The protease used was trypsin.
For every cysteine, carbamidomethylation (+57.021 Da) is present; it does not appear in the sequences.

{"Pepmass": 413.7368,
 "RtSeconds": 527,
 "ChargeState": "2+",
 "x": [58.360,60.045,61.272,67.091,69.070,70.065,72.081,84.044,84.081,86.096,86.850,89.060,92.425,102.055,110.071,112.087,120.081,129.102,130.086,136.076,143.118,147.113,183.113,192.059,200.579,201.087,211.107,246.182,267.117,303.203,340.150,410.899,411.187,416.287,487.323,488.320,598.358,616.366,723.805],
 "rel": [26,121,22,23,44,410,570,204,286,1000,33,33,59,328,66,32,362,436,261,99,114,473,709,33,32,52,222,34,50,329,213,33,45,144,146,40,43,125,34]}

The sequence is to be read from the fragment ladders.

Precursor m/z 413.7368, charge 2+, neutral mass 825.459 Da.

y series read C-terminus first; origin at water plus a proton (19.018):
y1 147.113: +128.095 = K
y2 246.182: +99.069 = V
y3 303.203: +57.021 = G
y4 416.287: +113.084 = L/I
y5 487.323: +71.036 = A
y6 616.366: +129.043 = E
Step from the last y ion to MH+: 210.10 = a gap of unknown composition

b series (read from the N-terminus; start 1.007, a proton):
b(n) 211.107: +210.100 = a gap of unknown composition
b(n) 340.150: +129.043 = E
b(n) 411.187: +71.037 = A

What the steps support is <210.100>EALGVK; they leave the rest open. Each L may be isoleucine.

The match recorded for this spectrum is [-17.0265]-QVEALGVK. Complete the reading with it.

210.100 Da is [-17.0265]-QV, whose residues add up to 210.100.
Total: 825.460 Da calculated, 825.459 Da from the precursor.

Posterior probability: 99%
Peak identities: 72.08 = V immonium, 84.04 = a1, 84.08 = K-NH3 immonium, 86.10 = L/I immonium, 102.06 = E immonium, 129.10 = y1-H2O, 130.09 = y1-NH3, 147.11 = y1, 183.11 = a2, 201.09 = EA internal, 211.11 = b2, 246.18 = y2, 303.20 = y3, 340.15 = b3, 411.19 = b4, 416.29 = y4, 487.32 = y5, 598.36 = y6-H2O, 616.37 = y6